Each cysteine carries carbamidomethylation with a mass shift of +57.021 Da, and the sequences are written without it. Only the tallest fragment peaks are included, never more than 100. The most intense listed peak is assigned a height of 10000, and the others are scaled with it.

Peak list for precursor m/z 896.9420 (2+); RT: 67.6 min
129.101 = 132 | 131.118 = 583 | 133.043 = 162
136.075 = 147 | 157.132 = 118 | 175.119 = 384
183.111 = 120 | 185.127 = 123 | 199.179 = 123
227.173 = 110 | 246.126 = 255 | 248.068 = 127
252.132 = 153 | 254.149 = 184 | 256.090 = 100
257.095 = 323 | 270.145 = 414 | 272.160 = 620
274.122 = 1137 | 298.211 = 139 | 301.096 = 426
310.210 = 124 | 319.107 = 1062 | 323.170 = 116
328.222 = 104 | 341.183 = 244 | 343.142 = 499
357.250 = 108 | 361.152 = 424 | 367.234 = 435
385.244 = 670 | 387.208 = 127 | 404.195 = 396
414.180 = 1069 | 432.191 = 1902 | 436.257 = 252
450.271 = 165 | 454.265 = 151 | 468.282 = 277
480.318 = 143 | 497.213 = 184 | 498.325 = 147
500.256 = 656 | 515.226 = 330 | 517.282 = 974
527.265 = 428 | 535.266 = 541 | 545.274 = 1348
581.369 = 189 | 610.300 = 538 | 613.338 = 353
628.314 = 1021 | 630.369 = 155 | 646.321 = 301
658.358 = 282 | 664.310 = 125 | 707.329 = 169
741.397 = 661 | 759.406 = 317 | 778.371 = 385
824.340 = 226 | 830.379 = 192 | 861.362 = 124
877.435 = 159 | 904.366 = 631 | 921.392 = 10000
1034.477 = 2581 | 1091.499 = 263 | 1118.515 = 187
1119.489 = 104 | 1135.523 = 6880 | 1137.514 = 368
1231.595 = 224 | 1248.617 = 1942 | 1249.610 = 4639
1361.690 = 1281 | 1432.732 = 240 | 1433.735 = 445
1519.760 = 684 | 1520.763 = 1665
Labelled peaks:
m/z 133.043: Imm-C(cam)
m/z 157.132: internal-AL-CO
m/z 175.119: y1+
m/z 185.127: internal-AL
m/z 199.179: internal-LI-CO
m/z 227.173: internal-LI
m/z 246.126: a2+
m/z 248.068: internal-CS
m/z 254.149: internal-SAL-H2O
m/z 272.160: internal-SAL
m/z 274.122: b2+
m/z 298.211: internal-ALI
m/z 301.096: internal-CSA-H2O
m/z 310.210: internal-LIT-H2O
m/z 319.107: internal-CSA
m/z 328.222: internal-LIT
m/z 343.142: b3-H2O+
m/z 361.152: b3+
m/z 385.244: internal-SALI
m/z 404.195: a4+
m/z 414.180: b4-H2O+
m/z 432.191: b4+
m/z 517.282: a5+
m/z 527.265: b5-H2O+
m/z 535.266: y4+
m/z 545.274: b5+
m/z 630.369: a6+
m/z 658.358: b6+
m/z 664.310: y5+
m/z 741.397: b7-H2O+
m/z 759.406: b7+
m/z 824.340: y6+
m/z 904.366: y7-NH3+
m/z 921.392: y7+
m/z 1034.477: y8+
m/z 1135.523: y9+
m/z 1248.617: y10+
m/z 1361.690: y11+
m/z 1432.732: y12+
m/z 1519.760: y13+
Match: LCSALITLPCESCLR (confidence 99%)
Modified residues: only the fixed ones
Theoretical neutral mass: 1791.8681 Da
Precursor error: +0.7 ppm
Matched intensity: 70%
Protein: Uncharacterized protein (SMACR_03655, A0A8S8ZZW3)
Residues: 462-476
Species: Sordaria macrospora
Residues whose order the peaks leave open: L1-C2, S12-L14

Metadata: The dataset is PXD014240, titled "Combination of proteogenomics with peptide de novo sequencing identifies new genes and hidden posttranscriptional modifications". Species of origin: Sordaria macrospora. The sample: strain: R19027 (wild type); genotype: wild type; genome: PRJNA391581; material: mycelium; time: 7 days; medium: BMM liquid medium; method: trypsin digestion, pH 8. Peptides were produced with trypsin as the protease.